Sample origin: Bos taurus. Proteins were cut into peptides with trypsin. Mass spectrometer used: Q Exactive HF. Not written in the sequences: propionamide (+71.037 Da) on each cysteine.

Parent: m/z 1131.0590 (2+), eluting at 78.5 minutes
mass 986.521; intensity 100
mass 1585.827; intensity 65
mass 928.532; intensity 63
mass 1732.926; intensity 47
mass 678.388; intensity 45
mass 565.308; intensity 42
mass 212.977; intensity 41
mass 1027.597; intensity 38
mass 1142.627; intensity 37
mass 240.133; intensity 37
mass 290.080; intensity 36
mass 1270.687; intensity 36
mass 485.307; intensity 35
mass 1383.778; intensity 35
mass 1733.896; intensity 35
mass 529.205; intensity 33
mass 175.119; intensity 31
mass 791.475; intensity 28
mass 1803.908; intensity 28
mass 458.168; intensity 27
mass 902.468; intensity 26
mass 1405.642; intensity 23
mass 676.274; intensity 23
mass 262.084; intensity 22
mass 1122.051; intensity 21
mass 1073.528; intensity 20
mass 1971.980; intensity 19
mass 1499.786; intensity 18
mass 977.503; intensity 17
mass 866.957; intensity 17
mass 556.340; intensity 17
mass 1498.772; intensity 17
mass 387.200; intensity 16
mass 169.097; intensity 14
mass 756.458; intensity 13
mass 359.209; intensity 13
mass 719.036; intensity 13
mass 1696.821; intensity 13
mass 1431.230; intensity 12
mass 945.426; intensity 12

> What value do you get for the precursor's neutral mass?
Subtract 1.00728 from the m/z and multiply the result by 2: 2260.103 Da.

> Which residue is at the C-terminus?
Arginine (R).

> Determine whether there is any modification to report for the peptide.
No, none.

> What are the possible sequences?
DCPAAFSDIQDVHILSGFVR, very high

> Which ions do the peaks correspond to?
  986.521 y(18)^2
  1585.827 y(14)
  928.532 y(8)
  1732.926 y(15)
  678.388 y(6)
  565.308 y(5)
  1027.597 y(9)
  1142.627 y(10)
  240.133 PAA internal
  290.080 b(2)
  1270.687 y(11)
  1383.778 y(12)
  529.205 b(5)
  175.119 y(1)
  791.475 y(7)
  1803.908 y(16)
  458.168 b(4)
  902.468 y(16)^2
  676.274 b(6)
  262.084 a(2)
  1122.051 p-H2O^2
  1073.528 y(19)^2
  1499.786 y(13) isotope
  977.503 y(18)-H2O^2
  866.957 y(15)^2
  1498.772 y(13)
  387.200 PAAF internal
  169.097 PA internal
  1696.821 b(15)

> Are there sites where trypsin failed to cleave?
Count: 0.